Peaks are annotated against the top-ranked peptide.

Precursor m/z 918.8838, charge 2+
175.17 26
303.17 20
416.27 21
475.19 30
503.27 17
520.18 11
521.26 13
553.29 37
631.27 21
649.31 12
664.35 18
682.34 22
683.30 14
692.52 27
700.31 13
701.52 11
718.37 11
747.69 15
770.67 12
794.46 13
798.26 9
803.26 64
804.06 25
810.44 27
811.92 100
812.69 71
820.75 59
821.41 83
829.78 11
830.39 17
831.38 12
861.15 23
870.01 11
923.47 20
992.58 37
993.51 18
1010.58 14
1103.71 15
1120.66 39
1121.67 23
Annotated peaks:
175.17 → y1 +R
303.17 → y2 +Q
416.27 → y3 +L
553.29 → y4 +H
682.34 → y5 +E
810.44 → y6 +Q
923.47 → y7 +L
664.35 → y5-H2O
992.58 → y8-H3PO4
1120.66 → y9-H3PO4
521.26 → b5-H3PO4
649.31 → b6-H3PO4
870.01 → precursor-H3PO4²⁺
993.51 → y8-H3PO4 M+1
1121.67 → y9-H3PO4 M+1
Peptide: EQGS[Phospho]HQS[Phospho]LQEHLQR
Confidence: 0.99
Not ruled out: none
Chemical formula: C68H111N25O31P2; Error: +9.7 ppm; Explained intensity: 33%; Backbone bonds with an ion: 7 of 13; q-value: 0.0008; Stretches of unproven order: E1-S7

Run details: In terms of species, the sample is from Saccharomyces cerevisiae. Cleavage enzyme: trypsin. The peptides were measured on Orbitrap Fusion Lumos. Fragment tolerance: 0.5 m/z.